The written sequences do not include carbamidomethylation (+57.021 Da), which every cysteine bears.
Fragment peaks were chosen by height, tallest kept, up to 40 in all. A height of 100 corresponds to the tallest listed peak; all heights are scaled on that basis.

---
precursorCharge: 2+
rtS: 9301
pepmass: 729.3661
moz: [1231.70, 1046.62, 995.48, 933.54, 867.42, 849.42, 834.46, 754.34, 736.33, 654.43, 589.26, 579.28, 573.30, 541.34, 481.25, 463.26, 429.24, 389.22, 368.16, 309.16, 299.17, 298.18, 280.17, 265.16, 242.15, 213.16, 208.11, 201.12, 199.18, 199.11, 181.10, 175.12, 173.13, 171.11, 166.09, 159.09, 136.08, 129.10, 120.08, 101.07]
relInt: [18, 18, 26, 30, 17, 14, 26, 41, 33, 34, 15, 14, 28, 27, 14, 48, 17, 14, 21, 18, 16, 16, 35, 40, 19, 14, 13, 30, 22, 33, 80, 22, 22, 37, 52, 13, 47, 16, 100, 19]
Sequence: LGSEGYFIQPTVF - near certain, 99%
Mods: none
Chemical formula: C70H100N14O20
Theoretical neutral mass: 1456.7238 Da
Precursor error: -4.2 ppm
Matched intensity: 72%
Cleavages seen: 6 of 12
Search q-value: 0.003
From protein: Aldehyde dehydrogenase (DPMN_143499, A0A9D4GH85)
Residues: 370-382
Peptide ends: one end was not made by the enzyme
Stretches of unproven order: L1-G2, S3-F7, P10-T11
Ions assigned:
166.09  y1
265.16  y2
463.26  y4
171.11  b2
754.34  b7
867.42  b8
995.48  b9
573.30  y5-H2O
589.26  b6-H2O
736.33  b7-H2O
849.42  b8-H2O
173.13  int TV-CO
181.10  int PT-H2O
199.11  int PT
201.12  int TV
242.15  int IQ
280.17  int PTV-H2O
298.18  int PTV
368.16  int GYF
389.22  int FIQ
481.25  int GYFI
101.07  immonium Q
120.08  immonium F
136.08  immonium Y

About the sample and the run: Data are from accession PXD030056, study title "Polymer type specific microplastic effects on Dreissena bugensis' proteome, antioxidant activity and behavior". Taxonomy: Dreissena rostriformis bugensis. Quagga mussels (Dreissena bugensis) were exposed for nine days to microplastic particles of polyamide, polyethylene terephthalate, polystyrene or polylactic acid, or to ground mussel shell as a natural particle control. Behaviour, antioxidant enzyme activity and the digestive gland proteome were compared between exposure groups. Sample conditions: material: digestive gland. Proteolytic enzyme: trypsin. Acquisition was done on Q Exactive HF-X.